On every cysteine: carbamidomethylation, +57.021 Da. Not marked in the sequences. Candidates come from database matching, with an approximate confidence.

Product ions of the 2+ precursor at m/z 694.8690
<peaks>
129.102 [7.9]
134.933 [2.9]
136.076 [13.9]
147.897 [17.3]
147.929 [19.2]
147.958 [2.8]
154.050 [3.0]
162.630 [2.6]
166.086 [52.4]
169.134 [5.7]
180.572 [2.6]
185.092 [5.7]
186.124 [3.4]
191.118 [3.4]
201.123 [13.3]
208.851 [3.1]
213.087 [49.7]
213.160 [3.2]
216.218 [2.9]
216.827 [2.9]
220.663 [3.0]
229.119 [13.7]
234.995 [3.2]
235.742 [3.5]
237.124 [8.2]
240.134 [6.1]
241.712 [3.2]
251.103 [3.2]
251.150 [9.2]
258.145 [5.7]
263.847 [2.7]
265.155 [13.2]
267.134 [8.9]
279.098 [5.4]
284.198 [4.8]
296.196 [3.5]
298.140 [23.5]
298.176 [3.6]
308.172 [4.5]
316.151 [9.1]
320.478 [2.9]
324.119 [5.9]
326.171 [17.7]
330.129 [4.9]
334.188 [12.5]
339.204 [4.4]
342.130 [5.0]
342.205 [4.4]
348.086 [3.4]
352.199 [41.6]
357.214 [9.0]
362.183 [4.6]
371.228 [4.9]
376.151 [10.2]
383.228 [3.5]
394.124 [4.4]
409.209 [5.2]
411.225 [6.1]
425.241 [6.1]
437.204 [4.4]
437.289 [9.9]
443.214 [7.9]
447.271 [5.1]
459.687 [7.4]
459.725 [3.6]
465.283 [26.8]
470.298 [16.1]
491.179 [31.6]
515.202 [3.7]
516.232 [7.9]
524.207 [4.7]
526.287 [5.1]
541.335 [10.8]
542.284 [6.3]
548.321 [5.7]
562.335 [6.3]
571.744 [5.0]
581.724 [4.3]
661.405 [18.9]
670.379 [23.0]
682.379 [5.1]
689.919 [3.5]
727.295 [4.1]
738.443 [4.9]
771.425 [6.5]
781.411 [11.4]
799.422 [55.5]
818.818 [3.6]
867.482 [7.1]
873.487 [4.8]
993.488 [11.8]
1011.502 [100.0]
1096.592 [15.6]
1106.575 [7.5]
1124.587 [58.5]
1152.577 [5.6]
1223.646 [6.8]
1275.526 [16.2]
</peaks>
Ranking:
1. KEVLAEEPDLVF, probability 99%
Elemental formula: C64H101N13O21
Theoretical neutral mass: 1387.7235 Da
Matched intensity: 45%
Species: Caenorhabditis elegans
Neutral mass: 1387.723 Da
Residues whose order the peaks leave open: K1-E2, P8-D9
Peak labels: 166.086 -> y1, 265.155 -> y2, 258.145 -> b2, 357.214 -> b3, 470.298 -> b4, 541.335 -> b5, 670.379 -> b6, 799.422 -> b7, 1011.502 -> b9, 1124.587 -> b10, 1223.646 -> b11, 240.134 -> b2-H2O, 339.204 -> b3-H2O, 781.411 -> b7-H2O, 993.488 -> b9-H2O, 1106.575 -> b10-H2O, 771.425 -> a7, 1096.592 -> a10, 284.198 -> internal VLA, 324.119 -> internal EPD-H2O, 326.171 -> internal PDL, 330.129 -> internal AEE, 342.130 -> internal EPD, 342.205 -> internal EVL, 425.241 -> internal PDLV, 443.214 -> internal LAEE

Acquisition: The specimen is from Caenorhabditis elegans. Experimental condition: strain: syp-4::ha(ie29); gfp::cosa-1(meIs8); genotype: HA-tagged SYP-4, GFP-tagged COSA-1; material: meiotic nuclei from germline; time: young adult (48 hours after L1); medium: peptone-enriched nematode growth medium with E. coli OP50; treatment: bait: anti-HA antibody (SYP-4::HA); extract: anti-HA immunoprecipitation, in-gel digestion. Digested with chymotrypsin.